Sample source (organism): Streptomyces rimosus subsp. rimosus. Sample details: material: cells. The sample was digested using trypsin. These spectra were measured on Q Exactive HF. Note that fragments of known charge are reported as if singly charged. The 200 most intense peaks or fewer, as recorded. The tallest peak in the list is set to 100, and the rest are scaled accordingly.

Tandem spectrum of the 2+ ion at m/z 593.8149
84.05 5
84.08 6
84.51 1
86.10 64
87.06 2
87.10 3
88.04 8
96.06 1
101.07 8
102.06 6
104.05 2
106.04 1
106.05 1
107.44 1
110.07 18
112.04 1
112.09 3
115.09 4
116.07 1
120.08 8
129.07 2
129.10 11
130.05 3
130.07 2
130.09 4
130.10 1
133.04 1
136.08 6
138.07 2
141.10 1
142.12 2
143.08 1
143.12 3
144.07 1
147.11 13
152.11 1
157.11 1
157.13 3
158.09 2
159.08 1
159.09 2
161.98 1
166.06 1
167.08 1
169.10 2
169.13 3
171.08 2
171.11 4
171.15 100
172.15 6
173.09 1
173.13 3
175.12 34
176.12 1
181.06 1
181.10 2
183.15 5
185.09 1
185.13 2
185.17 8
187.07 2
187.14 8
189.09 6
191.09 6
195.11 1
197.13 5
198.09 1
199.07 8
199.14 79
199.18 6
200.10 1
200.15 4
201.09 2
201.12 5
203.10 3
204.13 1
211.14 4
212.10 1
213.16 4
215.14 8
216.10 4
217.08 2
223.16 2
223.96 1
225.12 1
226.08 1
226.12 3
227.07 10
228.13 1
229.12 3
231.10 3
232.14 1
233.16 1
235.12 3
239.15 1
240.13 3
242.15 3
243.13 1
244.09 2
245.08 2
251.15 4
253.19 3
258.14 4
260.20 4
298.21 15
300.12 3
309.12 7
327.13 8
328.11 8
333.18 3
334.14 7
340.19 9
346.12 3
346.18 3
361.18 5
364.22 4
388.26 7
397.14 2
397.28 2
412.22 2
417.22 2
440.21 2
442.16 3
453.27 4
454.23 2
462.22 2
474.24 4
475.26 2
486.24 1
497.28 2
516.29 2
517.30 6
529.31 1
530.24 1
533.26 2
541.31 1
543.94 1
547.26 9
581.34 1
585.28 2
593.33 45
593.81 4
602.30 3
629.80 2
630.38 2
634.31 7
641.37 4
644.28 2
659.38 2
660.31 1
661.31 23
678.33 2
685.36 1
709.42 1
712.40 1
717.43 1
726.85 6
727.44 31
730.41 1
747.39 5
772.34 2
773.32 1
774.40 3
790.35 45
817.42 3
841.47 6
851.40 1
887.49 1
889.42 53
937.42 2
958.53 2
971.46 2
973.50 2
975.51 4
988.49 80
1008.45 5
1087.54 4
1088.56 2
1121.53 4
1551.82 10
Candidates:
1. VVVVENWADR - 0.99
Modifications: none | Elemental formula: C53H83N15O16 | Calculated monoisotopic mass: 1185.6142 Da | Cleavages seen: 7 of 9 | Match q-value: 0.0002 | Protein match: Quinol monooxygenase YgiN (ygiN, A0ABY3YVE9) | Location: 47-56 | Observed mass: 1185.615 Da | Order not shown by the fragments: A8-D9
Fragment assignments: 175.12 is y1, 361.18 is y3, 547.26 is y4, 661.31 is y5, 790.35 is y6, 889.42 is y7, 988.49 is y8, 199.14 is b2, 298.21 is b3, 397.28 is b4, 157.11 is y1-H2O, 158.09 is y1-NH3, 530.24 is y4-NH3, 644.28 is y5-NH3, 772.34 is y6-H2O, 773.32 is y6-NH3, 971.46 is y8-NH3, 486.24 is y8-NH3²⁺, 171.15 is a2, 159.08 is int AD-CO, 187.07 is int AD, 201.12 is int VE-CO, 216.10 is int EN-CO, 226.08 is int EN-H2O, 229.12 is int VE, 244.09 is int EN, 84.05 is immonium E-H2O, 87.06 is immonium N, 88.04 is immonium D, 102.06 is immonium E, 112.09 is immonium R-NH3, 159.09 is immonium W, 172.15 is a2+i, 176.12 is y1+i, 200.15 is b2+i